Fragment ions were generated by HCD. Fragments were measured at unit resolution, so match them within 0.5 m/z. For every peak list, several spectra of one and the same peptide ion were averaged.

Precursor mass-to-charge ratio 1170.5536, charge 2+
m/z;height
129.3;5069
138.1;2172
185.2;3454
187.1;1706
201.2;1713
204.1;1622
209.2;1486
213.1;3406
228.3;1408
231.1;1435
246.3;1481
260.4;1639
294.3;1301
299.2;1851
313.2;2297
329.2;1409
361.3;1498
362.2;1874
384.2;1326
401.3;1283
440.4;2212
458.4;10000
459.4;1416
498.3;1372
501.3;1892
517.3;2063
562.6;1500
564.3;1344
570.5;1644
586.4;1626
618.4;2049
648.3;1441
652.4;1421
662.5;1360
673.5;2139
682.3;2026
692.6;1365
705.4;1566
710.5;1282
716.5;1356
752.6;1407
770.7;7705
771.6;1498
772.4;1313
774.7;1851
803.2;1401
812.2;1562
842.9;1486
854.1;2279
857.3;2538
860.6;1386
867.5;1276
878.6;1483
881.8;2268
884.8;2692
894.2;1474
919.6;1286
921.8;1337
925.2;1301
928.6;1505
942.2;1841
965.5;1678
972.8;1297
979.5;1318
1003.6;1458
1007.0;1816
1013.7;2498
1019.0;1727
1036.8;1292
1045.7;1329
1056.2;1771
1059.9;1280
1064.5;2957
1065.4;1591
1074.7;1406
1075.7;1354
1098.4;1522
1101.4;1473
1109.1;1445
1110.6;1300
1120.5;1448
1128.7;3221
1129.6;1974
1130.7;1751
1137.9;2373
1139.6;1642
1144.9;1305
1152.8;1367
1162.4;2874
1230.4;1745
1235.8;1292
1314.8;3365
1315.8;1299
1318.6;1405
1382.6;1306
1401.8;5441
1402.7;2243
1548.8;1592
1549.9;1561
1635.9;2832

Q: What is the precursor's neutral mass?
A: 2339.093 Da, which is the difference m/z − 1.00728 multiplied by 2.

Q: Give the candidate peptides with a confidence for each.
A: IVMNSC(cam)SFSWDENPSKPTLK
Confidence: 99%

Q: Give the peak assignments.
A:
y1-H2O 129.3
a2 185.2
b2 213.1
y2 260.4
y3 361.3
b4-H2O or y4-H2O 440.4
y4 or b4 458.4
y5 586.4
y6 673.5
b6 705.4
y7-H2O 752.6
y7 770.7
y7 iso1 771.6
y8 884.8
y16²⁺ or b16²⁺ 942.2
y9 1013.7
y10 1128.7
y10 iso1 1129.6
y11 1314.8
y11 iso1 1315.8
y12 1401.8
y12 iso1 1402.7
y13 1548.8
y13 iso1 1549.9
y14 1635.9

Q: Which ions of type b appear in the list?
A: b2 and b6.

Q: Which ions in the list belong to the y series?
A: y2, y3, y5, y6, y7, y8, y9, y10, y11, y12, y13 and y14.

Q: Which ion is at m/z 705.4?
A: At m/z 705.4 the ion is b6, which denotes the first 6 residues (IVMNSC), charge 1+.